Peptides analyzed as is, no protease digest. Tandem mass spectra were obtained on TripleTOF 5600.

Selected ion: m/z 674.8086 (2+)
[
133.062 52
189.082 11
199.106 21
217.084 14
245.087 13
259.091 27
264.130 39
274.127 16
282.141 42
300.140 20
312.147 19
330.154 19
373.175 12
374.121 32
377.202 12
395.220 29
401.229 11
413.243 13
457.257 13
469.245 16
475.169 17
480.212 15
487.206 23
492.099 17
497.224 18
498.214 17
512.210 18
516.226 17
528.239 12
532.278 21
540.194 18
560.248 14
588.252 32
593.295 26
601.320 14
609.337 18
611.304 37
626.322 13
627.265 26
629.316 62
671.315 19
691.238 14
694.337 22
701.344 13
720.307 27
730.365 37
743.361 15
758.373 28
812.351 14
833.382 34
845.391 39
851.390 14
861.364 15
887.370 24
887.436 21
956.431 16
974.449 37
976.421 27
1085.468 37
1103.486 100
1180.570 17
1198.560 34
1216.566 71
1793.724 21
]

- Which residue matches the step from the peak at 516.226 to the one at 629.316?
  Spacing 113.090 -> leucine or isoleucine (L/I), residue mass 113.084.

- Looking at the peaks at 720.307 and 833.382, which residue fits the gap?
  Between the peaks lies a gap of 113.075, matching leucine or isoleucine (L/I), for which the residue mass is 113.084.

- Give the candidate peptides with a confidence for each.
  TDPTTLTDEEIN
Confidence: 99%

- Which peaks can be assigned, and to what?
  y1 (133.06); y6 (720.31); y7 (833.38); b2 (217.08); b5 (516.23); b6 (629.32); b7 (730.37); b8 (845.39); b9 (974.45); b10 (1103.49); b11 (1216.57); y4-NH3 (487.21); b5-H2O (498.21); b6-H2O (611.30); b9-H2O (956.43); b10-H2O (1085.47); b11-H2O (1198.56); a2 (189.08); a6 (601.32); int PT (199.11); int EE (259.09); int DEE (374.12); int PTTL (413.24); int TDEE (475.17)

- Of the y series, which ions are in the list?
  y1, y6 and y7.

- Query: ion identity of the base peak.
  The ion at m/z 1103.486 is b10, corresponding to the first 10 residues (TDPTTLTDEE), charge 1+.

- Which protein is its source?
  C-1-tetrahydrofolate synthase, cytoplasmic (MTHFD1, P11586), residues 505 to 516.